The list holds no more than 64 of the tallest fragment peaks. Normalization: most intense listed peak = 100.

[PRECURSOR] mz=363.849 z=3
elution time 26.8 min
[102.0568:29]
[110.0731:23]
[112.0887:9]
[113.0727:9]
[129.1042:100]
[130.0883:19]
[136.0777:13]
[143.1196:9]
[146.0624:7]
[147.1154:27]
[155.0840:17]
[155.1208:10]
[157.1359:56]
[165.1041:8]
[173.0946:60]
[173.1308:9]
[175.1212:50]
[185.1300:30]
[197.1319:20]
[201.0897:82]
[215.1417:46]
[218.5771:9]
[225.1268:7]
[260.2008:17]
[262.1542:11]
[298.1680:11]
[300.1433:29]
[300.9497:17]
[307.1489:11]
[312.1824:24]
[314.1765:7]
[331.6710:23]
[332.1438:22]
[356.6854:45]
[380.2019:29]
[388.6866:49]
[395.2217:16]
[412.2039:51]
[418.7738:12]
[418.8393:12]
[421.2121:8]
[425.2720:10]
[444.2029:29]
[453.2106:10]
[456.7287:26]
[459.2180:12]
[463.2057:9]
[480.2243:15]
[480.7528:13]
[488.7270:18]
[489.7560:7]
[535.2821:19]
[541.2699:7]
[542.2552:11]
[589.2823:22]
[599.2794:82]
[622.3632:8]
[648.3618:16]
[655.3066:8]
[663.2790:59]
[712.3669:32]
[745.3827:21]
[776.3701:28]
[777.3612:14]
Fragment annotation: 175.1212 (y1); 312.1824 (y2); 459.2180 (y3); 663.2790 (y5); 332.1438 (y5²⁺); 776.3701 (y6); 388.6866 (y6²⁺); 453.2106 (y7²⁺); 488.7270 (y8²⁺); 185.1300 (b2); 314.1765 (b3); 395.2217 (y3-CH4SO); 542.2552 (y4-CH4SO); 599.2794 (y5-CH4SO); 300.1433 (y5-CH4SO²⁺); 712.3669 (y6-CH4SO); 356.6854 (y6-CH4SO²⁺); 421.2121 (y7-CH4SO²⁺); 444.2029 (y7-H2O²⁺); 456.7287 (y8-CH4SO²⁺); 157.1359 (a2); 102.0568 (Imm-E); 110.0731 (Imm-H); 112.0887 (Imm-R-NH3)
Candidates, best first:
1) IAELGM[Oxidation]M[Oxidation]HR - 0.99
Cleavages seen: 7 of 8
Measured neutral mass: 1088.525 Da

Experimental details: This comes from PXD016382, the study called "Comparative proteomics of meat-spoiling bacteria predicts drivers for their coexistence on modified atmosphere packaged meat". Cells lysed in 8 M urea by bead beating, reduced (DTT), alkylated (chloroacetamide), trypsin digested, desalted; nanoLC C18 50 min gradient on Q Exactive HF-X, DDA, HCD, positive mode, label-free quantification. The sample: material: bacterial cells; medium: meat simulation medium; time: exponential growth phase. Digestion protease: trypsin. Spectra from Q Exactive HF-X, fragmentation method HCD.